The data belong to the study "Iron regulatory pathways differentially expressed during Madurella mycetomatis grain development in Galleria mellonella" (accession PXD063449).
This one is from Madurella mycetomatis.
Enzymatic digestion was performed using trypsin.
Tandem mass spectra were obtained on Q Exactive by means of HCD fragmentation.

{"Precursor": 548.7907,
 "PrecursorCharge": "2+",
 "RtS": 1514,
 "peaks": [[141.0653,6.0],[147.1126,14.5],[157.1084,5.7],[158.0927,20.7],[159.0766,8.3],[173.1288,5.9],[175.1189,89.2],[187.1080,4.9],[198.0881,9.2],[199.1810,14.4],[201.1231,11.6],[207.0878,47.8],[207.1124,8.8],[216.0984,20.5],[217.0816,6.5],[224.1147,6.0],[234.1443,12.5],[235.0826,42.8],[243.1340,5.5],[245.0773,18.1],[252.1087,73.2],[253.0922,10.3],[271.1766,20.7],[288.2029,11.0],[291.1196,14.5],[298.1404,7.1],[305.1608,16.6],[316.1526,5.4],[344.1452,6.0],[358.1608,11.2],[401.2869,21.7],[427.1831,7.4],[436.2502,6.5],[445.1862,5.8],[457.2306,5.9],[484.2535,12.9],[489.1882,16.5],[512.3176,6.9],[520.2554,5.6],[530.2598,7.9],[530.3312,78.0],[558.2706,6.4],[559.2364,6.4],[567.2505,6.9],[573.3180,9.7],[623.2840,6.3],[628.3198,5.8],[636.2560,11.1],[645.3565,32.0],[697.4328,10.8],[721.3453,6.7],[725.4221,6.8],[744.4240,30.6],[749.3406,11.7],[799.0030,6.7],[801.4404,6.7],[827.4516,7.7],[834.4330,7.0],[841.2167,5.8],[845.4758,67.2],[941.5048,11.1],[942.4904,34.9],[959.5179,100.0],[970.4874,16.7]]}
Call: HNTVDEILR
Match confidence: very strong, 99%
PTMs: none | Elemental formula: C46H77N15O16 | Backbone bonds with an ion: 8 of 8 | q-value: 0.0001 | Species: Madurella mycetomatis | Stretches of unproven order: none
Marked peaks:
  175.1189 y1
  288.2029 y2
  401.2869 y3
  530.3312 y4
  645.3565 y5
  744.4240 y6
  845.4758 y7
  959.5179 y8
  252.1087 b2
  567.2505 b5
  157.1084 y1-H2O
  158.0927 y1-NH3
  271.1766 y2-NH3
  512.3176 y4-H2O
  941.5048 y8-H2O
  942.4904 y8-NH3
  235.0826 b2-NH3
  224.1147 a2
  173.1288 TV-CO internal
  198.0881 NT-H2O internal
  201.1231 TV internal
  216.0984 NT internal
  217.0816 DE-CO internal
  243.1340 EI internal
  245.0773 DE internal
  298.1404 TVD-H2O internal
  316.1526 TVD internal
  344.1452 VDE internal
  358.1608 DEI internal
  457.2306 VDEI internal